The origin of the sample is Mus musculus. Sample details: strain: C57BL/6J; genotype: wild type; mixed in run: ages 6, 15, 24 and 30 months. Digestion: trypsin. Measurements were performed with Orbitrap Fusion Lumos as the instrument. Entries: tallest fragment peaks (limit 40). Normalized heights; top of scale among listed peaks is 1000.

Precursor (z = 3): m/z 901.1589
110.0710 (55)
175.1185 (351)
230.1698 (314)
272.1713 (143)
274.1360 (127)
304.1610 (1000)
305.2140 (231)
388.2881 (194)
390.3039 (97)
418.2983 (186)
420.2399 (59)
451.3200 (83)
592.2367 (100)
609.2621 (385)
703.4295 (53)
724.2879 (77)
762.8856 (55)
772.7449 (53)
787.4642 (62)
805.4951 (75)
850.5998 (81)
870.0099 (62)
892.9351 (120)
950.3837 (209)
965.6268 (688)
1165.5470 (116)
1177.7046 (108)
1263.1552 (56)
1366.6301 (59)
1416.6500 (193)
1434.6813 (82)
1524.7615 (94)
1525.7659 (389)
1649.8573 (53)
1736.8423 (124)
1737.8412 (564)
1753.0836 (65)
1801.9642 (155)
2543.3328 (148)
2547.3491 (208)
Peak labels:
m/z 175.1185: y1
m/z 304.1610: y2
m/z 609.2621: y4
m/z 724.2879: y5
m/z 950.3837: y7
m/z 1524.7615: y10
m/z 762.8856: y10++
m/z 1736.8423: y12
m/z 418.2983: b1
m/z 850.5998: b2
m/z 965.6268: b3
m/z 1177.7046: b5
m/z 592.2367: y4-NH3
m/z 390.3039: a1
m/z 787.4642: int. PDAAK(+304.21)
m/z 305.2140: whole tag
Peptide: (+304.21)-IK(+304.21)DPDAAK(+304.21)PEDW(+3.99)DER
P(correct): 90%
Precursor mass error: +0.3 ppm; Protein match: Calreticulin (Calr, P14211); Protein positions: 208-222; Residues the ladder does not order: P4-D5, A6-K8, P9-E10, W12-D13